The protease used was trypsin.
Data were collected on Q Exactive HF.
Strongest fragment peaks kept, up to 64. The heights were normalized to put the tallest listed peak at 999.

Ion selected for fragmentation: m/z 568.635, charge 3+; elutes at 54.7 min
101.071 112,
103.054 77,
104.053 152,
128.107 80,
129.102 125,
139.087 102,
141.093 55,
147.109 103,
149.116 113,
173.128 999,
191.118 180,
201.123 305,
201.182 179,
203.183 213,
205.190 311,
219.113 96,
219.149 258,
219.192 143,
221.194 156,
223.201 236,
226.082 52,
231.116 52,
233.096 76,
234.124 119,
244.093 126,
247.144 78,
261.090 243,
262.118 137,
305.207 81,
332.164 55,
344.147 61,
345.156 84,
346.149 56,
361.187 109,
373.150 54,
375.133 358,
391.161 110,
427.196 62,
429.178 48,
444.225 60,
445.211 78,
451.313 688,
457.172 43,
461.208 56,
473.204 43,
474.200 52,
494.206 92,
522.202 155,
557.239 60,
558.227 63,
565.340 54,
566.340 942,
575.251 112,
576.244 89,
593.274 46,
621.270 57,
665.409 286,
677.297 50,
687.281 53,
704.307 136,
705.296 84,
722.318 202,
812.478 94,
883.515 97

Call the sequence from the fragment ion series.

Neutral mass 1702.883 Da (precursor m/z 568.635, 3+).

y series, C-terminal end first, starting from the mass of water plus a proton (19.018):
y1 451.313: +432.295 = K(+304.21)
y2 566.340: +115.027 = D
y3 665.409: +99.069 = V
y4 812.478: +147.069 = F
y5 883.515: +71.037 = A
MH+ minus the last y ion: 820.38 = an unresolved gap

b ladder, read from the N-terminal end, beginning with a proton (1.007):
b2 201.123: +200.116 = a gap that may be L/I + S, or T + V (this step gives no order)
b3 332.164: +131.041 = M
b4 461.208: +129.044 = E
b5 575.251: +114.043 = N
b6 722.318: +147.067 = F

From b 722.318, y 883.515 and the neutral mass: 99.06 = V

Combined: <gap 200.116>MENFVAFVDK(+304.21). These steps give only the mass of each gap.

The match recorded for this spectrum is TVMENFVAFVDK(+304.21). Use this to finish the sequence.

- TV: calculated 200.116, observed 200.116
Its calculated mass is 1702.891 Da, and the precursor gives 1702.883.

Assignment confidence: confident
Interpreted peaks: 173.128 -> a2, 566.340 -> y2, 451.313 -> y1, 375.133 -> int. MEN, 201.123 -> b2, 665.409 -> y3, 219.149 -> int. FV-28, 261.090 -> int. ME, 722.318 -> b6, 191.118 -> int. AF-28, 522.202 -> int. MENF, 104.053 -> M immonium, 262.118 -> int. NF, 704.307 -> b6-18, 244.093 -> int. EN, 234.124 -> int. NF-28, 575.251 -> b5, 391.161 -> int. ENF, 361.187 -> int. NFV, 883.515 -> y5, 219.113 -> int. AF, 812.478 -> y4, 705.296 -> b6-17, 247.144 -> int. FV, 233.096 -> int. ME-28, 558.227 -> b5-17, 557.239 -> b5-18, 461.208 -> b4, 332.164 -> b3, 373.150 -> int. ENF-18, 565.340 -> y7^2, 474.200 -> int. VMEN, 226.082 -> int. EN-18, 231.116 -> int. VM